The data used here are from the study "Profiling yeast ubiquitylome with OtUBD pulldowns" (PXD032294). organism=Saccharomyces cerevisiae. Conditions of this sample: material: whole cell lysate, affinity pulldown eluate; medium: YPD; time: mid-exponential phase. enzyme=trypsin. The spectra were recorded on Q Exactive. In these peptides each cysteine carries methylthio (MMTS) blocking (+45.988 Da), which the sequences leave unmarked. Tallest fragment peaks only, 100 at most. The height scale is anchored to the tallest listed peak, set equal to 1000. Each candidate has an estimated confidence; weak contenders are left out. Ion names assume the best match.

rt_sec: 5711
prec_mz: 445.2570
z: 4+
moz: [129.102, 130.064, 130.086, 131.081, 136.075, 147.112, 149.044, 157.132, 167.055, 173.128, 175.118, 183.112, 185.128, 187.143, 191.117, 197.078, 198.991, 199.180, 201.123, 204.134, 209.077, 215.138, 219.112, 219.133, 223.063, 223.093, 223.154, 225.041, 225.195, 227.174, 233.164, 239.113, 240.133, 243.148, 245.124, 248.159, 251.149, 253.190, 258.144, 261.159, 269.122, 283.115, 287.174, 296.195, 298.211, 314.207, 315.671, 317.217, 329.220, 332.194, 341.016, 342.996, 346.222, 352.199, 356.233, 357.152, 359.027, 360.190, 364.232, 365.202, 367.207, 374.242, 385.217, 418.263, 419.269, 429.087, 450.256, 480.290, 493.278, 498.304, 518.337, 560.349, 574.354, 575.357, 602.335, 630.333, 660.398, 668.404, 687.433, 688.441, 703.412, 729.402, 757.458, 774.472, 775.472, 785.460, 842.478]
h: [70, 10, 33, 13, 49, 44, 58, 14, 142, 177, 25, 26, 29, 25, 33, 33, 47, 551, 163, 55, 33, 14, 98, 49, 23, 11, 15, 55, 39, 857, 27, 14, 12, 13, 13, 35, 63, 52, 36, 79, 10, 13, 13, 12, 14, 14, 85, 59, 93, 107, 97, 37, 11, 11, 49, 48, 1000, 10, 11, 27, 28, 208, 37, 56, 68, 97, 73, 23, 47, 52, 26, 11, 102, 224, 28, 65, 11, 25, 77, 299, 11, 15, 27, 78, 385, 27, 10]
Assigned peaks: 147.11: y1; 248.16: y2; 385.22: y3; 498.30: y4; 668.40: y6; 251.15: b2; 364.23: b3; 493.28: b4; 630.33: b5; 315.67: b5^2; 729.40: b6; 365.20: b6^2; 842.48: b7; 450.26: b8^2; 129.10: y1-18; 130.09: y1-17; 367.21: y3-18; 480.29: y4-18; 346.22: b3-18; 223.15: a2; 602.34: a5
Top candidate: HLIEHVLGPNGLLHTK, fairly confident, 90%
Intensity explained: 11%
Bond coverage: 12 of 15
Protein match: Metal resistance protein YCF1 (YCF1, P39109)
Residues: 790-805
Neutral mass: 1776.999 Da
Order not shown by the fragments: H1-L2, P9-N10, G11-L12
Likely interfering peptide: ISLGVTLGK/2 at m/z 444.28, with 201.12: b2; 204.13: y2; 314.21: b3; 317.22: y3; 418.26: y4; 574.35: y6; 687.43: y7; 774.47: y8